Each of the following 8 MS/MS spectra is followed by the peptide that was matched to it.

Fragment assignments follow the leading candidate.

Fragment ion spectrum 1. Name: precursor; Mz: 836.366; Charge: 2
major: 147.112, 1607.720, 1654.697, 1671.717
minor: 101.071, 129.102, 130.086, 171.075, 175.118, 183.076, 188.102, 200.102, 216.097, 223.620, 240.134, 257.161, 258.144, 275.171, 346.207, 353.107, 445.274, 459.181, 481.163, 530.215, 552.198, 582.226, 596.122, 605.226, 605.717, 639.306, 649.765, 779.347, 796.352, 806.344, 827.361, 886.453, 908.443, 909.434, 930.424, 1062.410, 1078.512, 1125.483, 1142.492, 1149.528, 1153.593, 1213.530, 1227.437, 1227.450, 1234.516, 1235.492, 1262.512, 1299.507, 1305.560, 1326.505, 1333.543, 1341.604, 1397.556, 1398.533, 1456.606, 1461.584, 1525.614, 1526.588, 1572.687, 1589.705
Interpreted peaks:
m/z 147.112: y1 +K
m/z 275.171: y2 +Q
m/z 346.207: y3 +A
m/z 445.274: y4 +V
m/z 908.443: y8
m/z 1142.492: y10 +SM[+15.9949]
m/z 1213.530: y11 +A
m/z 1341.604: y12 +Q
m/z 779.347: y14++ +TD
m/z 216.097: b2 +NT
m/z 459.181: b4 +DQ
m/z 530.215: b5 +A
m/z 1227.450: b11
m/z 1326.505: b12 +V
m/z 1397.556: b13 +A
m/z 1525.614: b14 +Q
m/z 129.102: y1-H2O
m/z 130.086: y1-NH3
m/z 257.161: y2-H2O
m/z 258.144: y2-NH3
m/z 1078.512: y10-CH4SO
m/z 1125.483: y10-NH3
m/z 1062.410: b10-CH4SO
m/z 1262.512: b12-CH4SO
m/z 188.102: a2
m/z 827.361: prec-H2O++
m/z 1671.717: prec
m/z 101.071: imm. Q
Peptide: NTDQASM[+15.9949]PENTVAQK, carrying a sodium ion in place of a proton (+21.982 Da) at an undetermined site, probability 0.90
Organism: Homo sapiens

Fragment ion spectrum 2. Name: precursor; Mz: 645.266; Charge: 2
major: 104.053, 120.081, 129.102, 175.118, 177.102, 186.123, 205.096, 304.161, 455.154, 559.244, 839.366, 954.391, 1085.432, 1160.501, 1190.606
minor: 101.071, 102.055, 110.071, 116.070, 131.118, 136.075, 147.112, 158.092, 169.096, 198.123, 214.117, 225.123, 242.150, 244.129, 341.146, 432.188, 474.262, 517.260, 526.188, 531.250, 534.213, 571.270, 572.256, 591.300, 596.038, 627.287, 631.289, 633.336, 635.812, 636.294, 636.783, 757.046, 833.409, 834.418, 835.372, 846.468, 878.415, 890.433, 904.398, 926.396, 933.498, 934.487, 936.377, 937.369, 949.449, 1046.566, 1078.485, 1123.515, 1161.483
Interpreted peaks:
m/z 175.118: y1 +R
m/z 304.161: y2 +E
m/z 455.154: y3 +C[+47.9847]
m/z 526.188: y4 +A
m/z 839.366: y7 +GKQ
m/z 954.391: y8 +D
m/z 1085.432: y9 +M
m/z 205.096: b2 +GF
m/z 835.372: b8
m/z 158.092: y1-NH3
m/z 936.377: y8-H2O
m/z 937.369: y8-NH3
m/z 534.213: y9-H2O++
m/z 177.102: a2
m/z 186.123: internal-GK
m/z 432.188: internal-MDGK
m/z 101.071: imm. Q
m/z 102.055: imm. E
m/z 104.053: imm. M
m/z 120.081: imm. F
Peptide: GFMDGKQAC[+47.9847]ER, probability 0.90
Organism: Homo sapiens

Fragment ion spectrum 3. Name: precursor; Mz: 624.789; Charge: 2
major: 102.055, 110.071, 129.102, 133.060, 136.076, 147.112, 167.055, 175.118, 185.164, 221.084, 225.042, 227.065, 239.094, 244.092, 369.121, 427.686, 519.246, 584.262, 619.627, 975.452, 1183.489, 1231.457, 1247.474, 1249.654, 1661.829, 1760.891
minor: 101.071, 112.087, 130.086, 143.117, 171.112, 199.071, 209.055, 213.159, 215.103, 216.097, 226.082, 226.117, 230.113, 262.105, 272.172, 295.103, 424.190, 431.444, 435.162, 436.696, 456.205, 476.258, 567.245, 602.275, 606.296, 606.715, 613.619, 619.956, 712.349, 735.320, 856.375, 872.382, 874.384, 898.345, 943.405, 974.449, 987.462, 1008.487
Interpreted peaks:
m/z 133.060: y1 +N
m/z 262.105: y2 +E
m/z 519.246: y5 +SGI
m/z 215.103: b2 +VD
m/z 602.275: b6
m/z 874.384: b9 +QSG
m/z 987.462: b10 +I
m/z 244.092: y2-H2O
m/z 456.205: b5-H2O
m/z 584.262: b6-H2O
m/z 856.375: b9-H2O
m/z 101.071: imm. Q
m/z 102.055: imm. E
Peptide: VDGTTQQSGIEN, probability 0.99
Cleavage: one end was not made by the enzyme

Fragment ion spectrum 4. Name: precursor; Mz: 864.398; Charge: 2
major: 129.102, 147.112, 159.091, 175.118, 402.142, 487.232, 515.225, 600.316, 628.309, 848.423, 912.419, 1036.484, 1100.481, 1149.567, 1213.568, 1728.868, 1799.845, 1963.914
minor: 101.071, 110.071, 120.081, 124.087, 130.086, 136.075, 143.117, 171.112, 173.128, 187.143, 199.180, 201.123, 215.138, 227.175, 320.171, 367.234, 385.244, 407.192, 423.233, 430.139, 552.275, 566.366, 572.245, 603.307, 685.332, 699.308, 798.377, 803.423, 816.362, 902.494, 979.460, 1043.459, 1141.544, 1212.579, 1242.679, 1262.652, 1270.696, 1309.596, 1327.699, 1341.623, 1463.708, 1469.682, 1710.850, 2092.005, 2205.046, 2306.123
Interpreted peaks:
m/z 175.118: y1 +R
m/z 423.233: y3 +FT
m/z 552.275: y4 +E
m/z 699.308: y5 +M[+15.9949]
m/z 798.377: y6 +V
m/z 912.419: y7 +N
m/z 1043.459: y8 +M
m/z 1100.481: y9 +G
m/z 1213.568: y10 +L
m/z 1463.708: y12 +HL
m/z 402.142: b3 +LC[+47.9847]H
m/z 515.225: b4 +L
m/z 628.309: b5 +L
m/z 685.332: b6 +G
m/z 816.362: b7 +M
m/z 848.423: y7-CH4SO
m/z 979.460: y8-CH4SO
m/z 1036.484: y9-CH4SO
m/z 1149.567: y10-CH4SO
m/z 1262.652: y11-CH4SO
m/z 487.232: a4
m/z 600.316: a5
m/z 110.071: imm. H
m/z 120.081: imm. F
Peptide: LC[+47.9847]HLLGMNVM[+15.9949]EFTR, probability 0.90
Organism: Homo sapiens

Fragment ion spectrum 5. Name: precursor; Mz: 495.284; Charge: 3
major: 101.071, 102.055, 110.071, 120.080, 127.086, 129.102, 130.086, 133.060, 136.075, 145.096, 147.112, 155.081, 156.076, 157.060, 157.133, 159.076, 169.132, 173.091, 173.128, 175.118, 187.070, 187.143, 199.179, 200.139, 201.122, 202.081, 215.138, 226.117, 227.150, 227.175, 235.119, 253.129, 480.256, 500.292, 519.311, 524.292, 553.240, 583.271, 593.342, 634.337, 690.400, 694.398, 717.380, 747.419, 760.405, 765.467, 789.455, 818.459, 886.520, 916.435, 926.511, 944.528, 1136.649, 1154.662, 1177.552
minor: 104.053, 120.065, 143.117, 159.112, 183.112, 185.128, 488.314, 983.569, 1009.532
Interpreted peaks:
m/z 156.076: y1 +H
m/z 253.129: y2 +P
m/z 480.256: y4 +LN
m/z 593.342: y5 +I
m/z 944.528: y8 +HTI
m/z 1154.662: y10 +PI
m/z 202.081: b2 +SN
m/z 235.119: y2-H2O
m/z 789.455: y7-H2O
m/z 926.511: y8-H2O
m/z 1136.649: y10-H2O
m/z 760.405: b7-H2O
m/z 110.071: imm. H
Peptide: SNKPIHTIILNPH, probability 0.99
Organism: Homo sapiens | Cleavage: one end was not made by the enzyme

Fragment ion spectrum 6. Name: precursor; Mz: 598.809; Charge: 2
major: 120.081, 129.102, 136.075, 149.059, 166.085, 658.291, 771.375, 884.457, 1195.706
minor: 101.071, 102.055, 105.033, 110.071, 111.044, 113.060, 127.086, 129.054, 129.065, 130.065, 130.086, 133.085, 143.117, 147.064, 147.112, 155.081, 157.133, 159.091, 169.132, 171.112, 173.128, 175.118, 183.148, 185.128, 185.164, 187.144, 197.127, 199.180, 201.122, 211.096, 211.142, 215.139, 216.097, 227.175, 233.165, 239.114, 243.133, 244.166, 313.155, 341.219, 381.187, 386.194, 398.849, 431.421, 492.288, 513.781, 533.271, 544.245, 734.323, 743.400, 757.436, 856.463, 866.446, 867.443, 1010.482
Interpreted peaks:
m/z 166.085: y1 +F
m/z 313.155: y2 +F
m/z 239.114: b2 +TH
m/z 381.187: b4 +AA
m/z 544.245: b5 +Y
m/z 658.291: b6 +N
m/z 771.375: b7 +L
m/z 386.194: b7++
m/z 884.457: b8 +L
m/z 866.446: b8-H2O
m/z 867.443: b8-NH3
m/z 856.463: a8
m/z 199.180: internal-LL-CO
m/z 227.175: internal-LL
m/z 341.219: internal-NLL
m/z 110.071: imm. H
m/z 120.081: imm. F
m/z 136.075: imm. Y
Peptide: THAAYNLLFF, probability 0.99
Organism: Homo sapiens | Cleavage: one end was not made by the enzyme

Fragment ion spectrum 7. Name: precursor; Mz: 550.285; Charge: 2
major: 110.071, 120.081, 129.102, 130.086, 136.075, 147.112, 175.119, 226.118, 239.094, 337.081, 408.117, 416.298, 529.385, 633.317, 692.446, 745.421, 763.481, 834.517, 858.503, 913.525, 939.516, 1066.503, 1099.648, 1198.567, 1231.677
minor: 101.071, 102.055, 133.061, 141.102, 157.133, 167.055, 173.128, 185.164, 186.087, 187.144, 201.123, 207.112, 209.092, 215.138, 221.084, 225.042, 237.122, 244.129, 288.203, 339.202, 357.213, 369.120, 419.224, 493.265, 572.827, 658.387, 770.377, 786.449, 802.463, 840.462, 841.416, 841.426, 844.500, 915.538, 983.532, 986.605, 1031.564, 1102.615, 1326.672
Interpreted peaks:
m/z 175.119: y1 +R
m/z 288.203: y2 +L
m/z 416.298: y3 +K
m/z 529.385: y4 +L
m/z 692.446: y5 +Y
m/z 763.481: y6 +A
m/z 834.517: y7 +A
m/z 493.265: y8++ +C[+47.9847]
m/z 337.081: b3 +NC[+47.9847]A
m/z 408.117: b4 +A
m/z 136.075: imm. Y
Peptide: NC[+47.9847]AAYLKLR, probability 0.90

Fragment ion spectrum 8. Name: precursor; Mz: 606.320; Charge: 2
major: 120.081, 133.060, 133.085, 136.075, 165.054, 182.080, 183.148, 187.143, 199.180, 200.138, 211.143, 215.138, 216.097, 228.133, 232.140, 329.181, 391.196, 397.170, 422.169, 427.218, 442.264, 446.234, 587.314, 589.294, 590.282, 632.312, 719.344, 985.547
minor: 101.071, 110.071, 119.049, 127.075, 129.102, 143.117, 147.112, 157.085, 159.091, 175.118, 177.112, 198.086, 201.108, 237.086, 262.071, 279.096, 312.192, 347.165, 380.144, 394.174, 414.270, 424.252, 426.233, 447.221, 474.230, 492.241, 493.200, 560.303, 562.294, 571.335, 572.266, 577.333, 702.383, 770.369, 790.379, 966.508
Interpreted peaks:
m/z 182.080: y1 +Y
m/z 397.170: y3 +TN
m/z 770.369: y6 +YPL
m/z 215.138: b2 +TI
m/z 329.181: b3 +N
m/z 442.264: b4 +L
m/z 702.383: b6 +YP
m/z 279.096: y2-NH3
m/z 380.144: y3-NH3
m/z 492.241: y4-H2O
m/z 589.294: y5-H2O
m/z 590.282: y5-NH3
m/z 424.252: b4-H2O
m/z 587.314: b5-H2O
m/z 187.143: a2
m/z 414.270: a4
m/z 183.148: internal-PL-CO
m/z 198.086: internal-TN-H2O
m/z 200.138: internal-IN-CO
m/z 211.143: internal-PL
m/z 216.097: internal-TN
m/z 228.133: internal-IN
m/z 312.192: internal-PLT
m/z 391.196: internal-NLY
m/z 426.233: internal-PLTN
m/z 136.075: imm. Y
Peptide: TINLYPLTNY, probability 0.99
Organism: Homo sapiens | Cleavage: one end was not made by the enzyme

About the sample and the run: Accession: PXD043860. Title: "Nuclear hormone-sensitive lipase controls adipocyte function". The sample material stems from Homo sapiens. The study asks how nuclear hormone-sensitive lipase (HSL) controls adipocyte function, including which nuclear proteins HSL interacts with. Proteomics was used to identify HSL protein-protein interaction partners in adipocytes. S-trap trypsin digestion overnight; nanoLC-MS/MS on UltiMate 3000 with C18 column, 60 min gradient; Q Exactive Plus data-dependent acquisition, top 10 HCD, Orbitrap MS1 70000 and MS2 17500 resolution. Digest: trypsin. Fragments with a clear isotope pattern were recalculated as singly charged ions.